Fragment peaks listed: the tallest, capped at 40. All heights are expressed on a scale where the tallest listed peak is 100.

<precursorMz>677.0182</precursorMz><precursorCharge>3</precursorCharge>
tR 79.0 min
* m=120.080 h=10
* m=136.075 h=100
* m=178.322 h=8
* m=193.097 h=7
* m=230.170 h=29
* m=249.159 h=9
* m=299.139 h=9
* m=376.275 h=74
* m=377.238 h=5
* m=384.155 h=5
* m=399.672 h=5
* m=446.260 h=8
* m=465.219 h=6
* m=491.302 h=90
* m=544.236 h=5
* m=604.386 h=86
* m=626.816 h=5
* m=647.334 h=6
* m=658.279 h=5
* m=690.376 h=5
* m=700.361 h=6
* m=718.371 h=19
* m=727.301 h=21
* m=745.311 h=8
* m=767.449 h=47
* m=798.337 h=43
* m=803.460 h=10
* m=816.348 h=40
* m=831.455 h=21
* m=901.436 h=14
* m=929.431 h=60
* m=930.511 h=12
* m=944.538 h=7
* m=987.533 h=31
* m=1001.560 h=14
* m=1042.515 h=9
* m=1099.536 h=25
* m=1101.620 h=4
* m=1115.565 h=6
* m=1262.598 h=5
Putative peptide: (+229.16)-FS(+79.97)GGSAIIGYYLDK(+229.16)
Match probability: 0.99
Modified residues: a TMT 6/10/11-plex tag on the N-terminus, phosphorylation on S2 and a TMT 6/10/11-plex tag on K14
Error: -2.3 ppm
Share of listed intensity explained: 91%
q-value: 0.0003
Neutral mass: 2028.033 Da
Order not shown by the fragments: none
Ions assigned: {"Imm-F": 120.080, "Imm-Y": 136.075, "intact tag": 230.170, "y1": 376.275, "b1": 377.238, "GYY internal": 384.155, "b2-H3PO4": 446.260, "y2": 491.302, "b2": 544.236, "y3": 604.386, "b5-H3PO4": 647.334, "b4": 658.279, "b6-H3PO4": 718.371, "b5-H2O": 727.301, "b5": 745.311, "y4": 767.449, "b6-H2O": 798.337, "b6": 816.348, "b7-H3PO4": 831.455, "a7": 901.436, "b7": 929.431, "y5": 930.511, "b8-H3PO4": 944.538, "y6": 987.533, "b9-H3PO4": 1001.560, "b8": 1042.515, "b9": 1099.536, "b10": 1262.598}

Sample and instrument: This sample is of Mus musculus origin. The sample: strain: C57BL/6J; material: quadriceps muscle; extract: TiO2 phosphopeptide enrichment (acetyl-lysine flow-through); sex: female; mixed groups: young, aged, aged + Corylin, pooled reference. The sample was digested using trypsin. What were the spectra measured on? Orbitrap Fusion Lumos.